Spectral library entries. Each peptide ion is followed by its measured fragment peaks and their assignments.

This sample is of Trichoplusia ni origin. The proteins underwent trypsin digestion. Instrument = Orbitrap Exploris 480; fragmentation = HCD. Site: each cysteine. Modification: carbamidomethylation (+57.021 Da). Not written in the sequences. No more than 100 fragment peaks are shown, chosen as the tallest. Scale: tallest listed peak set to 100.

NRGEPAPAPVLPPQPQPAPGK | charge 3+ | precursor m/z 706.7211
125.549 (rel. 3.7)
129.103 (rel. 8.0) "y1-H2O"
147.114 (rel. 7.9) "y1"
155.970 (rel. 3.1)
169.099 (rel. 9.4) "internal-PA"
169.135 (rel. 19.8) "internal-PV-CO"
197.130 (rel. 21.9) "internal-PV"
204.136 (rel. 5.8) "y2"
226.120 (rel. 14.2) "internal-PQ"
283.179 (rel. 4.7) "y3-H2O"
301.189 (rel. 31.9) "y3"
305.162 (rel. 3.7)
310.216 (rel. 6.7) "internal-PVL"
313.159 (rel. 3.9) "b6^2+"
323.175 (rel. 10.0) "internal-PPQ"
361.686 (rel. 12.8) "b7^2+"
365.221 (rel. 6.6) "internal-PAPV"
366.671 (rel. 3.1)
394.211 (rel. 10.5) "internal-PQPA"
397.203 (rel. 20.9) "b8^2+"
425.039 (rel. 3.7)
445.730 (rel. 34.2) "b9^2+"
457.220 (rel. 9.8) "b4"
460.255 (rel. 6.2) "y9^2+"
469.279 (rel. 21.7) "y5"
495.265 (rel. 11.0) "b10^2+"
508.782 (rel. 70.1) "y10^2+"
509.329 (rel. 4.7)
548.285 (rel. 15.1) "internal-PPQPQ"
583.828 (rel. 3.6)
586.801 (rel. 3.5)
608.449 (rel. 3.3)
619.324 (rel. 5.0) "internal-PQPQPA"
625.308 (rel. 36.3) "b6"
665.844 (rel. 3.9)
688.383 (rel. 3.8)
694.393 (rel. 33.1) "y7"
716.377 (rel. 25.6)
722.361 (rel. 5.3) "b7"
732.990 (rel. 4.0)
765.404 (rel. 17.3) "a8"
793.399 (rel. 75.5) "b8"
805.426 (rel. 5.8) "y8-NH3"
919.508 (rel. 24.2) "y9"
961.534 (rel. 17.0)
989.522 (rel. 45.6) "b10"
998.551 (rel. 5.5)
1016.559 (rel. 100.0) "y10"
1017.690 (rel. 4.8)
1074.613 (rel. 37.2) "a11"
1102.607 (rel. 41.1) "b11"
1123.975 (rel. 4.1)
1129.647 (rel. 5.4) "y11"
1167.235 (rel. 3.1)
1325.778 (rel. 3.7) "y13"
1381.786 (rel. 3.6)
Probability correct: 0.99

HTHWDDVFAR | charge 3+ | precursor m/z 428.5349
120.082 (rel. 22.9) "imm. F"
129.103 (rel. 19.2)
130.066 (rel. 27.9)
132.082 (rel. 5.7)
141.103 (rel. 12.1)
147.114 (rel. 1.7)
156.077 (rel. 2.4)
157.109 (rel. 1.6) "y1-H2O"
158.094 (rel. 6.4) "y1-NH3"
159.093 (rel. 100.0) "imm. W"
165.588 (rel. 2.3)
166.099 (rel. 1.8)
167.094 (rel. 2.7)
169.098 (rel. 8.8)
170.061 (rel. 9.0)
171.114 (rel. 2.8)
174.594 (rel. 19.3)
175.120 (rel. 31.2) "y1"
187.088 (rel. 2.7)
187.109 (rel. 5.3) "internal-DV-CO"
188.591 (rel. 5.8) "b3^2+"
191.119 (rel. 2.7) "internal-FA-CO"
195.089 (rel. 9.8)
197.117 (rel. 1.9) "y3^2+"
199.109 (rel. 2.7)
210.027 (rel. 1.5)
211.120 (rel. 4.0) "a2"
212.140 (rel. 1.8)
215.104 (rel. 1.9) "internal-DV"
219.114 (rel. 4.2) "internal-FA"
219.150 (rel. 2.4)
221.105 (rel. 4.6) "b2-H2O"
222.089 (rel. 2.1)
229.131 (rel. 8.7) "y2-NH3"
230.151 (rel. 2.8)
239.115 (rel. 24.1) "b2"
246.157 (rel. 15.7) "y2"
249.100 (rel. 1.8)
267.634 (rel. 3.6)
270.147 (rel. 2.1)
272.626 (rel. 2.5) "b4-H2O^2+"
281.631 (rel. 7.4) "b4^2+"
285.089 (rel. 6.6)
293.679 (rel. 1.7)
296.152 (rel. 1.6)
302.115 (rel. 2.2) "internal-WD"
303.153 (rel. 2.1)
312.159 (rel. 2.0)
314.138 (rel. 58.3)
327.204 (rel. 3.0)
330.137 (rel. 6.2) "b5-H2O^2+"
330.169 (rel. 1.7)
332.148 (rel. 9.2)
335.197 (rel. 2.2)
339.145 (rel. 23.7) "b5^2+"
340.153 (rel. 15.9)
358.164 (rel. 8.1) "b3-H2O"
362.173 (rel. 1.5) "internal-DVF"
376.174 (rel. 14.7) "b3"
376.201 (rel. 6.7) "y3-NH3"
378.649 (rel. 2.3)
387.653 (rel. 9.4) "b6-H2O^2+"
392.729 (rel. 32.4)
393.227 (rel. 65.7) "y3"
396.658 (rel. 30.1) "b6^2+"
400.117 (rel. 3.5)
403.210 (rel. 1.4)
417.143 (rel. 2.1) "internal-WDD"
419.242 (rel. 2.0)
422.534 (rel. 2.0) "p-H2O^3+"
422.868 (rel. 2.6) "p-H2O^3+ isotope"
423.191 (rel. 2.5)
425.196 (rel. 1.6) "internal-THW"
432.196 (rel. 2.9)
439.175 (rel. 1.6) "internal-HWD"
441.225 (rel. 1.4)
446.203 (rel. 2.1) "y7-NH3^2+"
458.253 (rel. 28.8)
492.296 (rel. 32.1) "y4"
502.281 (rel. 1.8)
523.249 (rel. 2.4) "y8^2+"
530.216 (rel. 2.0)
540.223 (rel. 2.1) "internal-THWD"
548.227 (rel. 1.9)
554.203 (rel. 4.9) "internal-HWDD"
586.350 (rel. 11.6)
590.300 (rel. 1.9) "y5-NH3"
607.324 (rel. 35.5) "y5"
655.252 (rel. 3.1)
677.284 (rel. 1.7) "b5"
687.399 (rel. 23.9)
697.385 (rel. 2.0)
704.340 (rel. 3.4) "y6-H2O"
722.351 (rel. 41.2) "y6"
732.335 (rel. 3.2)
774.301 (rel. 4.4) "b6-H2O"
784.454 (rel. 5.1)
792.311 (rel. 10.5) "b6"
890.422 (rel. 1.6) "y7-H2O"
908.431 (rel. 12.2) "y7"
Probability correct: 0.99